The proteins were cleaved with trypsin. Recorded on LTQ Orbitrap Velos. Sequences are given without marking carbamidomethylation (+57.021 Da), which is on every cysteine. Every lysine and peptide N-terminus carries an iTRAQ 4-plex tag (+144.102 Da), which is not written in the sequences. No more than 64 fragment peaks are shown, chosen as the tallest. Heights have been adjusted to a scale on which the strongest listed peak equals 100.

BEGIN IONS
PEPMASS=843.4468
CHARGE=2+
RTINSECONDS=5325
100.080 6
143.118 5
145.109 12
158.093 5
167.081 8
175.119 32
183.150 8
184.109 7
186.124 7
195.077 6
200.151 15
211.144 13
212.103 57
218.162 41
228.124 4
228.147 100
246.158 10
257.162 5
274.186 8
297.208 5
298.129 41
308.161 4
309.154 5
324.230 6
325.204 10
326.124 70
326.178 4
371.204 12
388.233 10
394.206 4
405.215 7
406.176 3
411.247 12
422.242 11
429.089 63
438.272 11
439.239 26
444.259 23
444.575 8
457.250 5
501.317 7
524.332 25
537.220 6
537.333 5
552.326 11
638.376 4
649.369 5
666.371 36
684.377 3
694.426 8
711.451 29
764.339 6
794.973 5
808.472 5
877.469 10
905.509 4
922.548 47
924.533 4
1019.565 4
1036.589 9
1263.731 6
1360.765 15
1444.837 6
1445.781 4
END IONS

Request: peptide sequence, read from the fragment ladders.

At charge 2+, a precursor m/z of 843.4468 gives a neutral mass of 1684.879 Da.

Stepping through the y ions from the C-terminus, beginning from water plus a proton (19.018):
y1 175.119: +156.101 = R
y2 274.186: +99.067 = V
y3 388.233: +114.047 = N
y4 501.317: +113.084 = L/I
y6 711.451: +210.134 = possibly L/I + P
y8 922.548: +211.097 = possibly N + P
y9 1036.589: +114.041 = N
y11 1263.731: +227.142 = possibly A + R, or L/I + N, or Q + V
y12 1360.765: +97.034 = P
MH+ exceeds the last y ion by 325.12, corresponding to T(+79.97) with the terminal +144.10

The b-ion series, read from the N-terminus, with a start of 1.007 (one proton):
b1 326.124: +325.117 = T(+79.97) with the terminal +144.10
b3 537.220: +211.096 = possibly N + P
b5 764.339: +227.119 = possibly A + R, or L/I + N, or Q + V

b 537.220 plus y 1263.731 differs from the neutral mass plus two protons by 114.06 = N
b 537.220 plus y 1036.589 differs from the neutral mass plus two protons by 113.08 = L/I

Together the steps give T[Phospho]PNLN[211.097 Da][210.134 Da]LNVR, with each open stretch written as its mass. L = Leu or Ile.

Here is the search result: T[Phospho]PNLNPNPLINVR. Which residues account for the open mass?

211.097 Da is PN, whose residues add up to 211.096.
210.134 Da is PL, whose residues add up to 210.137.
Total: 1684.878 Da calculated, 1684.879 Da from the precursor.

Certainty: 99%
Assigned peaks:
145.11,tag ion
158.09,y1-NH3
175.12,y1
183.15,PL-CO internal
184.11,PN-CO internal
211.14,PL internal
212.10,PN internal
257.16,y2-NH3
274.19,y2
298.13,a1
309.15,PNP internal
324.23,PLI internal
325.20,b2-H3PO4
326.12,b1
371.20,y3-NH3
388.23,y3
422.24,PNPL internal
438.27,NPLI internal
439.24,b3-H3PO4
501.32,y4
537.22,b3
537.33,PLINV internal
552.33,b4-H3PO4
649.37,PNPLIN internal
666.37,b5-H3PO4
694.43,y6-NH3
711.45,y6
764.34,b5
808.47,y7-NH3
877.47,b7-H3PO4
905.51,y8-NH3
922.55,y8
1019.57,y9-NH3
1036.59,y9
1263.73,y11
1360.77,y12